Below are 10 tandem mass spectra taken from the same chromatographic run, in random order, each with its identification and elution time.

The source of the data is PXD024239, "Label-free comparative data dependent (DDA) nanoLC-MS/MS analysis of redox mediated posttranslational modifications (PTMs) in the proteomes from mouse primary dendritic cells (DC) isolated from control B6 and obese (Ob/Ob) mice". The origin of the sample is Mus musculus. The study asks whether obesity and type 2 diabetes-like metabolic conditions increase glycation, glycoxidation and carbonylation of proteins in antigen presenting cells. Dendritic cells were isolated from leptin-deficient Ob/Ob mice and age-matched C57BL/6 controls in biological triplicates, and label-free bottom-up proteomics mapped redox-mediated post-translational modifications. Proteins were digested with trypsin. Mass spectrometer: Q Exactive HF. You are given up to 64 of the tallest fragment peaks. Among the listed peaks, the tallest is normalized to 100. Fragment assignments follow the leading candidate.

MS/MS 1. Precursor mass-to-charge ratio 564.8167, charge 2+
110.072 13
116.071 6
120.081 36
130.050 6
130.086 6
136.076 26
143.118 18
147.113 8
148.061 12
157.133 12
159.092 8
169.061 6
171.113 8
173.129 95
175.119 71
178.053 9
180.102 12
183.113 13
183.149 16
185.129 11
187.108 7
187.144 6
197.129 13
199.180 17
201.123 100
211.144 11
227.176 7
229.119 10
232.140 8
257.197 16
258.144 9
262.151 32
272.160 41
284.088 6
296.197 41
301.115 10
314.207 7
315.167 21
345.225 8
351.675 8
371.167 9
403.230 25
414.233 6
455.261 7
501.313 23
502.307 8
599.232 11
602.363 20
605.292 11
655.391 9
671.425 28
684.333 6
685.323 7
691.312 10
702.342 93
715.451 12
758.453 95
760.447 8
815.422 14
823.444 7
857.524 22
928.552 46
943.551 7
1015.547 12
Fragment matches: 175.12 -> y1 +R, 403.23 -> y3 +ID, 605.29 -> y5 +SD, 702.34 -> y6 +P, 351.68 -> y6^2, 815.42 -> y7 +L, 1015.55 -> y9 +SL, 201.12 -> b2 +IS, 314.21 -> b3 +L, 684.33 -> y6-18, 183.11 -> b2-18, 296.20 -> b3-18, 173.13 -> a2
ID: ISLLPSDIDR 0.99
RT (min): 48.8

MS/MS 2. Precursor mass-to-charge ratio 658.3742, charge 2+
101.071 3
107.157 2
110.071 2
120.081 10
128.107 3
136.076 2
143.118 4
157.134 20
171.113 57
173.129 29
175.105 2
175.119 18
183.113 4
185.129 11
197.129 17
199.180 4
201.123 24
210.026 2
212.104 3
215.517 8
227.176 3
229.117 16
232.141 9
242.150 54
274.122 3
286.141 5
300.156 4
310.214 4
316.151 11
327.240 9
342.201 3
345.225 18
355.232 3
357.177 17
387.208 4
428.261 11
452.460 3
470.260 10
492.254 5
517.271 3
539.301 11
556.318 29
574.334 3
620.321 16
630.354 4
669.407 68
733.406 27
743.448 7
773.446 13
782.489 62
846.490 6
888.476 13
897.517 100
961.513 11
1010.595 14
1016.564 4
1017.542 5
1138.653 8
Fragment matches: 175.12 -> y1 +R, 232.14 -> y2 +G, 345.23 -> y3 +L, 492.25 -> y4 +M[Oxidation], 620.32 -> y5 +Q, 733.41 -> y6 +L, 846.49 -> y7 +I, 961.51 -> y8 +D, 171.11 -> b2 +LG, 242.15 -> b3 +A, 355.23 -> b4 +L, 470.26 -> b5 +D, 428.26 -> y4-64, 556.32 -> y5-64, 669.41 -> y6-64, 782.49 -> y7-64, 897.52 -> y8-64, 1010.60 -> y9-64, 1138.65 -> y11-64, 143.12 -> a2, 327.24 -> a4, 300.16 -> int ALD, 342.20 -> int LDI, 357.18 -> int GALD, 101.07 -> immonium Q
ID: LGALDILQM[Oxidation]LGR 0.99
RT (min): 71.1

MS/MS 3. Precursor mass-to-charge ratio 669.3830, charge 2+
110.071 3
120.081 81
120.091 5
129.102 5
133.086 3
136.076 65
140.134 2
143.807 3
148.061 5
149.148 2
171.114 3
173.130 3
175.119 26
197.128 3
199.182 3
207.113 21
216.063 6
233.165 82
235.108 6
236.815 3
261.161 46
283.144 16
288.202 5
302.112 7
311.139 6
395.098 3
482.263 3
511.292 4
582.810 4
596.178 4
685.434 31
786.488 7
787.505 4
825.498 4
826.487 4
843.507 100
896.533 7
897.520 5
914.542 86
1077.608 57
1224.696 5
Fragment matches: 175.12 -> y1 +R, 288.20 -> y2 +L, 685.43 -> y6, 786.49 -> y7 +T, 843.51 -> y8 +G, 914.54 -> y9 +A, 1077.61 -> y10 +Y, 261.16 -> b2 +IF, 825.50 -> y8-18, 826.49 -> y8-17, 896.53 -> y9-18, 897.52 -> y9-17, 233.17 -> a2, 207.11 -> int YA-28, 235.11 -> int YA, 283.14 -> int FY-28, 311.14 -> int FY, 120.08 -> immonium F, 136.08 -> immonium Y
ID: IFYAGTGNLLLR 0.99
RT (min): 57.0

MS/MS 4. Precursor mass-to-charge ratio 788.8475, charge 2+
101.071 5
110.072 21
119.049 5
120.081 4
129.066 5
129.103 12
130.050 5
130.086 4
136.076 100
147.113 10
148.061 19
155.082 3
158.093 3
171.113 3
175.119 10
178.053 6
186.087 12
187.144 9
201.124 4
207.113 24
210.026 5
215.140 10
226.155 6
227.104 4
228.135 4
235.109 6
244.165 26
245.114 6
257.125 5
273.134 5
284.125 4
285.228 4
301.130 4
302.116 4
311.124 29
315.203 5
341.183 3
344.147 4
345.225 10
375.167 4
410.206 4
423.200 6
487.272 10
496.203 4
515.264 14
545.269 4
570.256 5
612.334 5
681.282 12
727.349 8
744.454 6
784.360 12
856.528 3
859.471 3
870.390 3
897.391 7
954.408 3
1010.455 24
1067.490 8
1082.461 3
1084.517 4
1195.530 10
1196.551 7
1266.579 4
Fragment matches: 148.06 -> y1 +E, 311.12 -> y2 +Y, 215.14 -> b2 +IT, 515.26 -> b4 +YH, 727.35 -> b6 +PD, 784.36 -> b7 +G, 1010.46 -> b9 +PE, 1067.49 -> b10 +G, 1195.53 -> b11 +Q, 1266.58 -> b12 +A, 130.05 -> y1-18, 187.14 -> a2, 155.08 -> int GP, 158.09 -> int GQ-28, 186.09 -> int GQ, 207.11 -> int AY-28, 227.10 -> int PE, 235.11 -> int AY, 257.13 -> int GQA, 273.13 -> int YH-28, 284.13 -> int GPE, 301.13 -> int YH, 496.20 -> int PDGPE, 101.07 -> immonium Q, 110.07 -> immonium H, 136.08 -> immonium Y
ID: ITYHPDGPEGQAYE 0.99
RT (min): 29.2

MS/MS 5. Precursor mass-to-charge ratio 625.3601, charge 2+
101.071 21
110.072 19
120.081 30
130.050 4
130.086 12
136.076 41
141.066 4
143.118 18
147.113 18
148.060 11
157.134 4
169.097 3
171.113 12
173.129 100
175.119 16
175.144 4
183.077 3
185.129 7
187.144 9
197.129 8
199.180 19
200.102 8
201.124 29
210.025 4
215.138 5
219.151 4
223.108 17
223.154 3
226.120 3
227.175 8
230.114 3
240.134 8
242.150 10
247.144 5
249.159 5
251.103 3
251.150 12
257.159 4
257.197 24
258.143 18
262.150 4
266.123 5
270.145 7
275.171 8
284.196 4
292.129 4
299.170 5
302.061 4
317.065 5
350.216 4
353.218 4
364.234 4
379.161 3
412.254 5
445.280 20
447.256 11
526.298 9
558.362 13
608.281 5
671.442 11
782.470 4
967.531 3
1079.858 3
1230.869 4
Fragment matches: 147.11 -> y1 +K, 275.17 -> y2 +Q, 445.28 -> y4 +GL, 558.36 -> y5 +L, 671.44 -> y6 +L, 201.12 -> b2 +SL, 130.09 -> y1-17, 257.16 -> y2-18, 258.14 -> y2-17, 782.47 -> y7-17, 270.15 -> b3-18, 173.13 -> a2, 143.12 -> int LG-28, 171.11 -> int LG, 199.18 -> int LL-28, 223.11 -> int SY-28, 227.18 -> int LL, 242.15 -> int QL, 251.10 -> int SY, 284.20 -> int LLG, 292.13 -> int YQ, 299.17 -> int GLQ, 379.16 -> int SYQ, 412.25 -> int QLLG, 101.07 -> immonium Q, 136.08 -> immonium Y
ID: SLSYQLLGLQK 0.99
RT (min): 51.8

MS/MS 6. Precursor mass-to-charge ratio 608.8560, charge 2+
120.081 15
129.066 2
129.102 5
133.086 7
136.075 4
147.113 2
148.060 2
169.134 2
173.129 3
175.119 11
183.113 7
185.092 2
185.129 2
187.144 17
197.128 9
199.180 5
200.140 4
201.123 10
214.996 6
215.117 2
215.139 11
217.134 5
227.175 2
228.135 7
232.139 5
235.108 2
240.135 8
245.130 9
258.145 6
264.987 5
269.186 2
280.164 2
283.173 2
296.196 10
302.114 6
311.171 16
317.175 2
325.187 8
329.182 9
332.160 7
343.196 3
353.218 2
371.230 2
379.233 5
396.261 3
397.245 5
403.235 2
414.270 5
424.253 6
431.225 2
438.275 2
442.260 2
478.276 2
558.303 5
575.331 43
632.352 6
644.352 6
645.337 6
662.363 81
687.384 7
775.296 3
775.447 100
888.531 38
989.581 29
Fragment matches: 175.12 -> y1 +R, 232.14 -> y2 +G, 478.28 -> y4 +FV, 575.33 -> y5 +P, 662.36 -> y6 +S, 775.45 -> y7 +I, 888.53 -> y8 +L, 989.58 -> y9 +T, 129.07 -> b2 +AG, 228.14 -> b3 +V, 329.18 -> b4 +T, 215.12 -> y2-17, 558.30 -> y5-17, 644.35 -> y6-18, 645.34 -> y6-17, 311.17 -> b4-18, 424.25 -> b5-18, 200.14 -> a3, 173.13 -> int VT-28, 183.11 -> int VT-18, 185.09 -> int SP, 187.14 -> int TL-28, 197.13 -> int TL-18, 199.18 -> int LI-28, 201.12 -> int VT, 215.14 -> int TL, 217.13 -> int PF-28, 227.18 -> int LI, 240.14 -> int GVT-18, 245.13 -> int PF, 258.15 -> int GVT, 332.16 -> int SPF, 371.23 -> int GVTL, 120.08 -> immonium F
ID: AGVTLISPFVGR 0.99
RT (min): 57.1

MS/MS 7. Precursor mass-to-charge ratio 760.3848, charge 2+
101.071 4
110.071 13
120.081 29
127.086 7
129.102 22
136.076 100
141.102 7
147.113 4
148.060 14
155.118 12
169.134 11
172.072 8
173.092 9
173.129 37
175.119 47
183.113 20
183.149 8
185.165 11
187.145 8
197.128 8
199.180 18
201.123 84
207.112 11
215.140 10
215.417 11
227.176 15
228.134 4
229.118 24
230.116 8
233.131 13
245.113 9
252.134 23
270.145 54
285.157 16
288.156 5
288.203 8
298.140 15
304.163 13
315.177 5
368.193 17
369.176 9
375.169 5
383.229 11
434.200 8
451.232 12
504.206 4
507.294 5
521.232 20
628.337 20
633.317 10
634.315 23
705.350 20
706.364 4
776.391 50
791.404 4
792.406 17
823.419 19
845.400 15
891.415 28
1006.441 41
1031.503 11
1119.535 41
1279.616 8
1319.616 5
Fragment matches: 175.12 -> y1 +R, 434.20 -> y4 +GSD, 521.23 -> y5 +S, 634.32 -> y6 +L, 705.35 -> y7 +A, 776.39 -> y8 +A, 891.42 -> y9 +D, 1006.44 -> y10 +D, 1119.54 -> y11 +L, 201.12 -> b2 +LS, 288.16 -> b3 +S, 504.21 -> y5-17, 183.11 -> b2-18, 270.15 -> b3-18, 383.23 -> b4-18, 173.13 -> a2, 199.18 -> int IL-28, 227.18 -> int IL, 229.12 -> int LD
ID: LSSILDDAALSGSDR 0.99
RT (min): 48.3

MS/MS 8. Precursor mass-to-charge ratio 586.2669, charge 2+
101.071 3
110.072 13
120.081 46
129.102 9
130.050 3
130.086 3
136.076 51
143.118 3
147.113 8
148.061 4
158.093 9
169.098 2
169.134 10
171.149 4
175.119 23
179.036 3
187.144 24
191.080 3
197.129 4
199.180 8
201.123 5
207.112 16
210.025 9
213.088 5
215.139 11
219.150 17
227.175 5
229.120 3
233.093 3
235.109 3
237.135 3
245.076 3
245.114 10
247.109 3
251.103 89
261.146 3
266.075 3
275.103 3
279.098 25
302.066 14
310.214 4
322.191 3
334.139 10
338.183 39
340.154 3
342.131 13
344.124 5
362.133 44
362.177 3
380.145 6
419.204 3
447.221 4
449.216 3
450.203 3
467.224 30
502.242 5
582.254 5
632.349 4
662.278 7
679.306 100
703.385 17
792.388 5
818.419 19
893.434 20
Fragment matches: 175.12 -> y1 +R, 338.18 -> y2 +Y, 467.22 -> y3 +E, 582.25 -> y4 +D, 679.31 -> y5 +P, 340.15 -> y5^2, 792.39 -> y6 +I, 893.43 -> y7 +T, 447.22 -> y7^2, 279.10 -> b2 +DY, 380.15 -> b3 +T, 158.09 -> y1-17, 449.22 -> y3-18, 450.20 -> y3-17, 662.28 -> y5-17, 362.13 -> b3-18, 251.10 -> a2, 187.14 -> int TI-28, 197.13 -> int TI-18, 213.09 -> int PD, 215.14 -> int TI, 245.08 -> int DE, 342.13 -> int PDE, 136.08 -> immonium Y
ID: DYTIPDEYR 0.99
RT (min): 36.7

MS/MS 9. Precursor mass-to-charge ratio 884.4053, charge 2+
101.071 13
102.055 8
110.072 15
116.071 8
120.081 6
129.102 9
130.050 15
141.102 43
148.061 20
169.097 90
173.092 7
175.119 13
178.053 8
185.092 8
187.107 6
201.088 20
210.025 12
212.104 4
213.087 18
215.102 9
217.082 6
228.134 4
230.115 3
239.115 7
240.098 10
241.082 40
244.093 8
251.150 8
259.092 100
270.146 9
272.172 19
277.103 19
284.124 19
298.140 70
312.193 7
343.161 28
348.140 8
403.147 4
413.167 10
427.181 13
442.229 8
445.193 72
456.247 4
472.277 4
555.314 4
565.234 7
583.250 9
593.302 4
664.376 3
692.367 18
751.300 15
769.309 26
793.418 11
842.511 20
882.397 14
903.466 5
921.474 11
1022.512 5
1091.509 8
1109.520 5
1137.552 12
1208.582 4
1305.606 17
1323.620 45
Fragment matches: 148.06 -> y1 +E, 277.10 -> y2 +E, 348.14 -> y3 +A, 445.19 -> y4 +P, 215.10 -> b2 +VD, 343.16 -> b3 +Q, 442.23 -> b4 +V, 555.31 -> b5 +L, 692.37 -> b6 +H, 793.42 -> b7 +T, 921.47 -> b8 +Q, 1137.55 -> b10 +TD, 1208.58 -> b11 +A, 1323.62 -> b12 +D, 130.05 -> y1-18, 259.09 -> y2-18, 427.18 -> y4-18, 903.47 -> b8-18, 1305.61 -> b12-18, 187.11 -> a2, 664.38 -> a6, 141.10 -> int PA-28, 169.10 -> int PA, 173.09 -> int AE-28, 185.09 -> int DP-28, 201.09 -> int AE, 212.10 -> int TQ-18, 213.09 -> int DP, 217.08 -> int TD, 228.13 -> int QV, 230.12 -> int TQ, 239.12 -> int HT, 244.09 -> int DQ, 251.15 -> int LH, 284.12 -> int ADP, 298.14 -> int PAE, 403.15 -> int TDAD, 413.17 -> int DPAE, 456.25 -> int DQVL, 101.07 -> immonium Q, 102.06 -> immonium E, 110.07 -> immonium H
ID: VDQVLHTQTDADPAEE 0.99
RT (min): 28.4

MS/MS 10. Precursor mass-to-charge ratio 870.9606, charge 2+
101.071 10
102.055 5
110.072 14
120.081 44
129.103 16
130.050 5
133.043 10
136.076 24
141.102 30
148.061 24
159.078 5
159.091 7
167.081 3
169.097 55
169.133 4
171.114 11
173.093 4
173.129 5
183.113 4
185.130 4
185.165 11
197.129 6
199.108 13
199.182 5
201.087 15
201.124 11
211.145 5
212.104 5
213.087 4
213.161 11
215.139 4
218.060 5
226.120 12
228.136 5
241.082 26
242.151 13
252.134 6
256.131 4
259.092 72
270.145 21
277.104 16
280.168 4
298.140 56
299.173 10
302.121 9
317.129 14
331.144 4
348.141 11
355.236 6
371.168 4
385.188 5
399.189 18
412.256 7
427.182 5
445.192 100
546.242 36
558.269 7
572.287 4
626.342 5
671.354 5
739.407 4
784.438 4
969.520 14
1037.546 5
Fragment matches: 148.06 -> y1 +E, 277.10 -> y2 +E, 348.14 -> y3 +A, 445.19 -> y4 +P, 546.24 -> y5 +T, 317.13 -> b3 +VGC[Carbamidomethyl], 558.27 -> b5 +LQ, 671.35 -> b6 +L, 784.44 -> b7 +I, 969.52 -> b9 +NA, 130.05 -> y1-18, 259.09 -> y2-18, 427.18 -> y4-18, 129.10 -> a2, 252.13 -> int TPA-18, 270.15 -> int TPA, 298.14 -> int PAE, 299.17 -> int INA, 331.14 -> int GC[Carbamidomethyl]L, 355.24 -> int LQL, 399.19 -> int TPAE, 412.26 -> int LINA, 101.07 -> immonium Q, 102.06 -> immonium E, 133.04 -> immonium C(cam)
ID: VGC[Carbamidomethyl]LQLINALITPAEE 0.99
RT (min): 77.7